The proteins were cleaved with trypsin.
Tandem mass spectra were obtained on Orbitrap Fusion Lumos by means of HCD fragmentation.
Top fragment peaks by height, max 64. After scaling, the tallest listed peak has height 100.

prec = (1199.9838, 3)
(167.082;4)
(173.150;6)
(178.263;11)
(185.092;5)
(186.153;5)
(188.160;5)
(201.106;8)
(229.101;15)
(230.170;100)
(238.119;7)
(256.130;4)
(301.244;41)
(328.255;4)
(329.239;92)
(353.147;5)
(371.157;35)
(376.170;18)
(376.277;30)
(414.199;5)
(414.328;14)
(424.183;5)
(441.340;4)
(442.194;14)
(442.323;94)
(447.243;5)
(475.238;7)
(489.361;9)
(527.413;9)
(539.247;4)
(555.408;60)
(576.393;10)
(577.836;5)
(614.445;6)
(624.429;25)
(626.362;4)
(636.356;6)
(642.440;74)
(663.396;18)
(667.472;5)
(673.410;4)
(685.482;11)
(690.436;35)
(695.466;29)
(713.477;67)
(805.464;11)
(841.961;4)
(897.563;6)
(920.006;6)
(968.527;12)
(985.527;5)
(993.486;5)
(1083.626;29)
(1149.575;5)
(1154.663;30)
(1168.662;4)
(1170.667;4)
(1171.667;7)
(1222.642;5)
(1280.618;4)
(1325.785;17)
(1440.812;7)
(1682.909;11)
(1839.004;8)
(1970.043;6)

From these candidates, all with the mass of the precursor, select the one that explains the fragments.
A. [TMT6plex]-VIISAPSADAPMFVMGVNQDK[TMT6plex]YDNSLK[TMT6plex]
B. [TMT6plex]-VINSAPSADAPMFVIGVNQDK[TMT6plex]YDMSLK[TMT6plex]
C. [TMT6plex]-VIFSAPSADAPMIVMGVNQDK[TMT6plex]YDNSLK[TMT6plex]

Choose A, [TMT6plex]-VIISAPSADAPMFVMGVNQDK[TMT6plex]YDNSLK[TMT6plex]. Matches among the b and y ions: 24 for A, 6 for B and 17 for C.

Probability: 0.99
Ion assignments: 167.082 is internal PS-H2O; 185.092 is internal PS; 201.106 is internal PM-CO; 229.101 is internal PM; 230.170 is tag ion; 238.119 is internal SAP-H2O; 256.130 is internal SAP; 301.244 is a(1); 329.239 is b(1); 371.157 is internal PSAD; 376.170 is internal PMF; 376.277 is y(1); 414.328 is a(2); 442.194 is internal PSADA; 442.323 is b(2); 475.238 is internal PMFV; 489.361 is y(2); 527.413 is a(3); 539.247 is internal PSADAP; 555.408 is b(3); 576.393 is y(3); 614.445 is a(4); 624.429 is b(4)-H2O; 636.356 is internal DK[TMT6plex]Y; 642.440 is b(4); 663.396 is y(7)(2+); 673.410 is y(4)-NH3; 685.482 is a(5); 690.436 is y(4); 695.466 is b(5)-H2O; 713.477 is b(5); 805.464 is y(5); 841.961 is y(10)(2+); 897.563 is b(7); 920.006 is y(12)(2+); 968.527 is y(6); 985.527 is y(13)(2+); 1083.626 is b(9); 1154.663 is b(10); 1222.642 is y(17)(2+); 1325.785 is y(7); 1440.812 is y(8); 1682.909 is y(10); 1839.004 is y(12); 1970.043 is y(13)